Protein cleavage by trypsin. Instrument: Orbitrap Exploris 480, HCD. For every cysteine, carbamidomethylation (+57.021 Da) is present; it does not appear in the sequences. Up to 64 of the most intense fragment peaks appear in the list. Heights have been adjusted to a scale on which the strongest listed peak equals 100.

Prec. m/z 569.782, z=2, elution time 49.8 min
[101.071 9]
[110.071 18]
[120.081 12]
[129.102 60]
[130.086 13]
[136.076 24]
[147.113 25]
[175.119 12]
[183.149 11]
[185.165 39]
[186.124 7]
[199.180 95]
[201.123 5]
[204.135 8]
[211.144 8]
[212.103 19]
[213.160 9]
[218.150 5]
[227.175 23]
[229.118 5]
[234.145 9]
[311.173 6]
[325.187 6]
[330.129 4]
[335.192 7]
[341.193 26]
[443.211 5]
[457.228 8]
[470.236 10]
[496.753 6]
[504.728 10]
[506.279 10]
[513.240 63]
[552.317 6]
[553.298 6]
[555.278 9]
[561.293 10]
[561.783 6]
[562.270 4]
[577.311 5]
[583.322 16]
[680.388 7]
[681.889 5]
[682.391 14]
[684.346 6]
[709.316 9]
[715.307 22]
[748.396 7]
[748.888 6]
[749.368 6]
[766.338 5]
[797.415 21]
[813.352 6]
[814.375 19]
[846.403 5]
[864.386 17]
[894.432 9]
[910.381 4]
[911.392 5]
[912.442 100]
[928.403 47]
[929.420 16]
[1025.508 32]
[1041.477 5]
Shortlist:
#1 LPNVCGYTSK - 99%
Modifications: only the fixed ones
Explained intensity: 29%
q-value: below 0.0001
Fragment ions:
y9++ 513.240
y1-H2O 129.102
y1 147.113
imm Y 136.076
y6 715.307
y7 814.375
y1-NH3 130.086
a2 183.149
y9-NH3++ 504.728
y5 555.278
y2 234.145
b2 211.144
y3 335.192
b3 325.187
int. PNV 311.173
y8-NH3 911.392
Probable co-eluting peptide: IIDDVLEHGK, 2+, precursor 569.81. Ions: y2 204.135, b2 227.175, y3 341.193, b4 457.228, y4 470.236, y5 583.322, y6 682.391, y7 797.415, y8 912.442